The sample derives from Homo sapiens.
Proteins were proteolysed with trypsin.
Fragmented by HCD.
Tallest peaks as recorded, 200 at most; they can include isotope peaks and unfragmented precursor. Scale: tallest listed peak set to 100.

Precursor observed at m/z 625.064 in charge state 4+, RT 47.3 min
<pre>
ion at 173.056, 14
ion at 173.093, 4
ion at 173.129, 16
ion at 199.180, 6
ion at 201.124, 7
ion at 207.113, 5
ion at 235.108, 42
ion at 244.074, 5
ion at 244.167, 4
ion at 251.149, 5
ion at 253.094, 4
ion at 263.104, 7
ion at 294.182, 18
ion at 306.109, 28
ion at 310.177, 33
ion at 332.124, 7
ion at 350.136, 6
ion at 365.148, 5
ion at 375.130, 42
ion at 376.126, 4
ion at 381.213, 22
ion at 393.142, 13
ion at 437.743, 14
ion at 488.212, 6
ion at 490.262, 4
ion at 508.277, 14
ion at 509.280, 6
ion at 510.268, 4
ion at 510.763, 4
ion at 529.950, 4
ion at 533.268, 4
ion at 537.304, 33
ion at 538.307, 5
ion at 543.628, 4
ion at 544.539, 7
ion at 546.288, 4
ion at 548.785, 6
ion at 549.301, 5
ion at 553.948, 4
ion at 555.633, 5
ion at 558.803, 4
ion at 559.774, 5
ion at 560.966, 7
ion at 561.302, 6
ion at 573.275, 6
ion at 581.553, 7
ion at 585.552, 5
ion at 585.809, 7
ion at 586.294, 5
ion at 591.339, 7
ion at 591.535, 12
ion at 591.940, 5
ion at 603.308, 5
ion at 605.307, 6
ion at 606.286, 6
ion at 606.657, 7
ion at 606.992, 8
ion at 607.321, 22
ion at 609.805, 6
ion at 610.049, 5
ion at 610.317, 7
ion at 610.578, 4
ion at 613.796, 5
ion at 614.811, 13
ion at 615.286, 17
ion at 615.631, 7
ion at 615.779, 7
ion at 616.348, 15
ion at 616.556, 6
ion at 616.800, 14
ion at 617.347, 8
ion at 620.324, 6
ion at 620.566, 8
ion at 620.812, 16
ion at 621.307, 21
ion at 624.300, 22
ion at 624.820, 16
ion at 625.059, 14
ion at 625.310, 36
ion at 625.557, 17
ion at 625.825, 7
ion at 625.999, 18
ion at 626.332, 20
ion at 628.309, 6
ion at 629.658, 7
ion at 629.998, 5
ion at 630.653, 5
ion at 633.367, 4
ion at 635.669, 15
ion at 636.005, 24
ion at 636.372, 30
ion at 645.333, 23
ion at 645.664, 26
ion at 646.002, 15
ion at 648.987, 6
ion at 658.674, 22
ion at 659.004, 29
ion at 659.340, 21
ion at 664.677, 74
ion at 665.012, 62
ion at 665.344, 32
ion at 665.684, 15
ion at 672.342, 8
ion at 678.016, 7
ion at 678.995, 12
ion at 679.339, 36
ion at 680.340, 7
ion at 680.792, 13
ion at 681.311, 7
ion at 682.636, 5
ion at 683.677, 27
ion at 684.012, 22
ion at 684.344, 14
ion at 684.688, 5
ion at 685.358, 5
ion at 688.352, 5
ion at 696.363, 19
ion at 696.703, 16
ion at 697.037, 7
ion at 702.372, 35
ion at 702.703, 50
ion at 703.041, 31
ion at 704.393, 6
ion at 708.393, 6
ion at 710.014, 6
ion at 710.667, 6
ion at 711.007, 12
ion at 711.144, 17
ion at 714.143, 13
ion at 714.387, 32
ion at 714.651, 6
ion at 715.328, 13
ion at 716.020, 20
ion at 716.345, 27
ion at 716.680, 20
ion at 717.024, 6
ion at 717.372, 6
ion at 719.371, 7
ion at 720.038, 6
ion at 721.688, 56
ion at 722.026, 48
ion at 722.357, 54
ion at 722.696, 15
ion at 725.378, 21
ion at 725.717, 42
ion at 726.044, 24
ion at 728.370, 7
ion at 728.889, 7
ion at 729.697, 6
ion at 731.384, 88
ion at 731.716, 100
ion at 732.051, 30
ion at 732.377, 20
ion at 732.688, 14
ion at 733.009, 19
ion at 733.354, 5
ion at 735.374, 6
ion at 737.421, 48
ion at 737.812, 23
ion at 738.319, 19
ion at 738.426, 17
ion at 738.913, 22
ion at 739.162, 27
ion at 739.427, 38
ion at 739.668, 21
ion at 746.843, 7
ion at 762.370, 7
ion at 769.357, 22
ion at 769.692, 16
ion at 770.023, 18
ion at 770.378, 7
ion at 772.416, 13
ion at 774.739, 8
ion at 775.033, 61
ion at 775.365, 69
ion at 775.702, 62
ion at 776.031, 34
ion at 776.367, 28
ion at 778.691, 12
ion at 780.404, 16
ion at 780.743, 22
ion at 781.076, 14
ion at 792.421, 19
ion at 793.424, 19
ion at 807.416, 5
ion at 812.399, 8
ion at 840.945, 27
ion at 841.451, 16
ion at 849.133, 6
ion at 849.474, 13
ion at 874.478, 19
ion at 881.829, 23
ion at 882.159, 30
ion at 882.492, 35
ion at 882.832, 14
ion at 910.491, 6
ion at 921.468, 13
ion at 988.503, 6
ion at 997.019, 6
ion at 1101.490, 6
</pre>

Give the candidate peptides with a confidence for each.
[Carbamyl]-DFSLSSHHQRGQSLHTVGVSFK
Match confidence: almost certain, 99%

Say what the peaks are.
y(2) 294.182, b(2) 306.109, y(6)-NH3++ 310.177, a(3) 365.148, b(3)-H2O 375.130, y(3) 381.213, b(3) 393.142, y(8)++ 437.743, b(4)-H2O 488.212, y(5) 537.304, y(5) M+1 538.307, y(20)++++ 548.785, y(15)+++ 560.966, y(15)+++ M+1 561.302, y(21)++++ 585.552, y(16)+++ 606.657, y(16)+++ M+1 606.992, precursor-H2O++++ 620.566, precursor-NH3++++ 620.812, y(17)+++ 635.669, y(17)+++ M+1 636.005, y(6) 636.372, y(18)+++ 664.677, y(18)+++ M+1 665.012, y(18)+++ M+2 665.344, y(18)+++ M+3 665.684, y(19)+++ 702.372, y(19)+++ M+1 702.703, y(19)+++ M+2 703.041, y(13)++ 708.393, y(20)+++ 731.384, y(20)+++ M+1 731.716, y(20)+++ M+2 732.051, y(7) 737.421, y(7) M+1 738.426, b(13)-H2O++ 746.843, y(14)++ 772.416, y(21)+++ 780.404, y(21)+++ M+1 780.743, y(21)+++ M+2 781.076, y(15)++ 840.945, y(15)++ M+1 841.451, y(8) 874.478